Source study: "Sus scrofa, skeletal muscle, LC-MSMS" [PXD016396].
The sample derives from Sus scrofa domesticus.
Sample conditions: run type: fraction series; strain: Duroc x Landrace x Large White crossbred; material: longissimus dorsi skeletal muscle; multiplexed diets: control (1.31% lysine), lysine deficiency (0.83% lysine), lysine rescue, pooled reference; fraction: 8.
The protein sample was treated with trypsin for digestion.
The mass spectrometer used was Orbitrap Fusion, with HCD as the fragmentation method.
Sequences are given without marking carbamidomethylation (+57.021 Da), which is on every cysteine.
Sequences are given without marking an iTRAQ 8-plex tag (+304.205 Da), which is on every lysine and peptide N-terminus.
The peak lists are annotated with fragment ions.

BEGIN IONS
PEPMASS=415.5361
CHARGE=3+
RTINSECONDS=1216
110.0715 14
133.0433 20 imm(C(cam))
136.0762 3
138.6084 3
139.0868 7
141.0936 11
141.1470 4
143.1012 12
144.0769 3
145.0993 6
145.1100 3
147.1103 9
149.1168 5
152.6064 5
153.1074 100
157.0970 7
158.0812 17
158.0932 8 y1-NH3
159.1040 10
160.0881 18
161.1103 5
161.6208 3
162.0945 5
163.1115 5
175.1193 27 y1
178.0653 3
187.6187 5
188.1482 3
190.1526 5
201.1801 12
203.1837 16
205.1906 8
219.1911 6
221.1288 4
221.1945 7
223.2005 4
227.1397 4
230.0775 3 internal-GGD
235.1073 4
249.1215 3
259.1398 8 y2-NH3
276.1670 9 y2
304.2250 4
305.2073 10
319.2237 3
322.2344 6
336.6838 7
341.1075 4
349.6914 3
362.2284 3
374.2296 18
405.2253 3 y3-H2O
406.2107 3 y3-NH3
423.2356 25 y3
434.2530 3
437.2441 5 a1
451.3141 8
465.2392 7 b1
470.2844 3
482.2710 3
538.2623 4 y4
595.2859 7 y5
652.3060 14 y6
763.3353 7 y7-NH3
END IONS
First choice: CQGGDFTR
Confidence: 99%
Modifications: only the fixed ones | Theoretical neutral mass: 1243.5922 Da | Precursor error: -4.6 ppm | Cleavages seen: 7 of 7 | Stretches of unproven order: none